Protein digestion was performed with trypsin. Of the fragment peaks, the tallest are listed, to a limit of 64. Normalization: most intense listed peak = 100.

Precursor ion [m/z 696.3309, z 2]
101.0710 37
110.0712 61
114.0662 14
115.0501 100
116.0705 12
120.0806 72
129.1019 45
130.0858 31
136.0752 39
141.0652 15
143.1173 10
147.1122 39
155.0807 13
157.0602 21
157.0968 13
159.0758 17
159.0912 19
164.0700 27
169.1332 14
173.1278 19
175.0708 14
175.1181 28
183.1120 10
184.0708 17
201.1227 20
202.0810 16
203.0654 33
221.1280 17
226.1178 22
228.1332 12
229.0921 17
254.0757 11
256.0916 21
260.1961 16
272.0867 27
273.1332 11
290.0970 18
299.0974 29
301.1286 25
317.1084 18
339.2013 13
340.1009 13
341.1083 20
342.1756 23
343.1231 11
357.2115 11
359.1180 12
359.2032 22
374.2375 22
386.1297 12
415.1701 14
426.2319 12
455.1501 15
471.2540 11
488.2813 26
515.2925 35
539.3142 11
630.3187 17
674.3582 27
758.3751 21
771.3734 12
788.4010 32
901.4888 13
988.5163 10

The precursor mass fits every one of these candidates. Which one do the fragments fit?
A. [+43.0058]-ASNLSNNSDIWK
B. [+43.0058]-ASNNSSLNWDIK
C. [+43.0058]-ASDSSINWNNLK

The answer is C, [+43.0058]-ASDSSINWNNLK.

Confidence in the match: 85%
Annotation:
115.0501	b1+
129.1019	y1-H2O+
147.1122	y1+
788.4010	y6+
130.0858	y1-NH3+
299.0974	b3-H2O+
674.3582	y5+
272.0867	int SDS-H2O
488.2813	y4+
342.1756	int NNL
374.2375	y3+
159.0912	imm(W)
290.0970	int SDS
317.1084	b3+
184.0708	b2-H2O+
202.0810	b2+
260.1961	y2+
415.1701	int NWN
901.4888	y7+
386.1297	b4-H2O+
771.3734	y6-NH3+
357.2115	y3-NH3+
471.2540	y4-NH3+
988.5163	y8+